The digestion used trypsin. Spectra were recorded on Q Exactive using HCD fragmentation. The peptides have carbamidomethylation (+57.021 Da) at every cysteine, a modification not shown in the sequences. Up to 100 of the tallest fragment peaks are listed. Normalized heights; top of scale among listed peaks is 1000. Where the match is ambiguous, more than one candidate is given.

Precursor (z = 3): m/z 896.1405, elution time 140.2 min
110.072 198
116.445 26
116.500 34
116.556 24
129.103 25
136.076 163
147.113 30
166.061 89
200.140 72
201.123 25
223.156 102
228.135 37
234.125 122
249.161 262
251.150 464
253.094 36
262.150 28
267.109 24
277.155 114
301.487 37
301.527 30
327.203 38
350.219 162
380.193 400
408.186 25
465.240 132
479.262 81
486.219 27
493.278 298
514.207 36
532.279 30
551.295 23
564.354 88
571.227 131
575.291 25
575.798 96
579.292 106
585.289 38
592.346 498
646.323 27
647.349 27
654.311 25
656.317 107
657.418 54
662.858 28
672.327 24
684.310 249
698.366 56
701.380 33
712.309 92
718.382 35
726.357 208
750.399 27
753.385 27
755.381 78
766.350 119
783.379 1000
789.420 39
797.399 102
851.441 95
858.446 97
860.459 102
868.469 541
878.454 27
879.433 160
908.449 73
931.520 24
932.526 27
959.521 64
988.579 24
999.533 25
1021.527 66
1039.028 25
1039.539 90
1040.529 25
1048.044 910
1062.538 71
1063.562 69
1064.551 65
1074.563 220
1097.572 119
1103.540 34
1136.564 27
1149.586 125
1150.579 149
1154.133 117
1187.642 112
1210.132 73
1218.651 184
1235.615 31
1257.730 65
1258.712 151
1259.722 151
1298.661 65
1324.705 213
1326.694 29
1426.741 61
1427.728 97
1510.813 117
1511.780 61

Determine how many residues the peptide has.
Residue count: 26.

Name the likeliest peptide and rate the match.
LHELVPSTAEVSVHIDVAAAQTGVSR, confident, 99%

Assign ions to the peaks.
110.07 imm(H)
223.16 a2
251.15 b2
262.15 y2
350.22 int. VHI
380.19 b3
479.26 int. HELV
486.22 int. PSTAE
493.28 b4
564.35 a5
585.29 int. PSTAEV
592.35 b5
647.35 y6
662.86 y13++
718.38 y7
750.40 b14++
789.42 y8
858.45 y25+++
860.46 y9
959.52 y10
999.53 y20++
1039.03 y21-H2O++
1039.54 y21-NH3++
1048.04 y21++
1074.56 y11
1097.57 y22++
1154.13 y23++
1187.64 y12
1210.13 y24-NH3++
1218.65 y24++
1324.71 y13
1510.81 y15